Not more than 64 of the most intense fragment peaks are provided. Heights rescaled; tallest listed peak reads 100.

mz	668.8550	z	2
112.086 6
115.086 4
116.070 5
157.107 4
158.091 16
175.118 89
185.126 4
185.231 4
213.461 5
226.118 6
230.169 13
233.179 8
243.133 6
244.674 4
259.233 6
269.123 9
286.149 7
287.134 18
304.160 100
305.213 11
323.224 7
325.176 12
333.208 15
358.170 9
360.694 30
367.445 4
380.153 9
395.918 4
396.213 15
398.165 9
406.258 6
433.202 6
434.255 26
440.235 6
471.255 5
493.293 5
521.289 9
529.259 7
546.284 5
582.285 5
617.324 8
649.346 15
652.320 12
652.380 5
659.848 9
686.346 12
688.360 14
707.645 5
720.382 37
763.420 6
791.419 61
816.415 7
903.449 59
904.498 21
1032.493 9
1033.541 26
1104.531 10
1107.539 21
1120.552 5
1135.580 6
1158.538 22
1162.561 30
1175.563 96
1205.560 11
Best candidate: (+304.21)-ESQAALEER [near certain, 99%]
Molecular formula: C49[13C]7H94N14[15N]2O21
Calculated monoisotopic mass: 1335.6955 Da
Mass error: -0.0 ppm
Share of listed intensity explained: 58%
Source protein: Protein O-GlcNAcase (Oga, Q9EQQ9)
Protein positions: 5-13
Protein's organism: Mus musculus
Observed mass: 1335.695 Da
Fragment assignments: y2 at 304.160, y1 at 175.118, b5 at 791.419, y8 at 903.449, b4 at 720.382, b1 at 434.255, b7 at 1033.541, b6 at 904.498, y2-NH3 at 287.134, y1-NH3 at 158.091, b3 at 649.346, y6 at 688.360, tag ion at 305.213, p-H2O++ at 659.848, internal-SQAA at 358.170, b2 at 521.289, y5 at 617.324, y7 at 816.415, y2-H2O at 286.149, y4-NH3 at 529.259, internal-LE at 243.133, a5 at 763.420, y3 at 433.202, a1 at 406.258, imm(R-NH3) at 112.086, y4 at 546.284, a2 at 493.293, y1-H2O at 157.107, internal-AL at 185.126

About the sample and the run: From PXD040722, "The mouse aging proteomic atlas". Sampled organism(s): Mus musculus. Cleavage enzyme: trypsin. Which instrument? Orbitrap Fusion Lumos.